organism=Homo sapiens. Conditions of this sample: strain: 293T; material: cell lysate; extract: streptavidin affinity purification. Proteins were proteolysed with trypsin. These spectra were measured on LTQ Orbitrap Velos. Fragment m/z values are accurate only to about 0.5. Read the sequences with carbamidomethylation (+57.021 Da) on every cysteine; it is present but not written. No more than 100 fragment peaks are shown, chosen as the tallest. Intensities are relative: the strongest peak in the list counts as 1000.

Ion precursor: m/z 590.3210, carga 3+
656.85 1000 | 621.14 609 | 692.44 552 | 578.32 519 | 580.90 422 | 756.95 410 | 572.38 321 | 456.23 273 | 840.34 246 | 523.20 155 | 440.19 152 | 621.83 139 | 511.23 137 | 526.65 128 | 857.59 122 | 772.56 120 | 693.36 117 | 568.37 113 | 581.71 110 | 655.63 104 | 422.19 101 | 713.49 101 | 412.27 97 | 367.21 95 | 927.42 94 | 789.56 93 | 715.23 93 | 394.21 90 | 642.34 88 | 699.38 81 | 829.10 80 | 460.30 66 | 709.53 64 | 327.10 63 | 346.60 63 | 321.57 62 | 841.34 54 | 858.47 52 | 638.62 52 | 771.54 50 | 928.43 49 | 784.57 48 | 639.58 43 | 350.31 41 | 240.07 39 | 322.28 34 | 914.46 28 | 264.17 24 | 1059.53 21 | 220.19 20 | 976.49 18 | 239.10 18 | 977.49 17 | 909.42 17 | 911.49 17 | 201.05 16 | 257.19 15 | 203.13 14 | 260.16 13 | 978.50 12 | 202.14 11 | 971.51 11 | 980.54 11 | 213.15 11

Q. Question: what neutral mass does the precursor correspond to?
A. (m/z − 1.00728) × 3 = 1767.941 Da.

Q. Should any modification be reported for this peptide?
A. Yes, report a SILAC label on K11 and a heavy SILAC label on R17.

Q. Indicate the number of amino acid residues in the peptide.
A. It contains 17 residues.

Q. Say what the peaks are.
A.
b2-NH3	240.07
b3-NH3	327.10
y3-NH3	350.31
y3	367.21
b4-NH3	440.19
y8++	456.23
b5-NH3	511.23
b6-NH3	568.37
y5-NH3	578.32
y12++	621.14
y13++	656.85
y6	692.44
y6 isotope	693.36
y14++	713.49
y15++	756.95
b9-H2O	840.34
b10-H2O	927.42
b11-H2O	1059.53

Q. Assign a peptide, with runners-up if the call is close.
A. QQSIAGSADSK[+4.0251]PIDVSR[+6.0201] (0.99)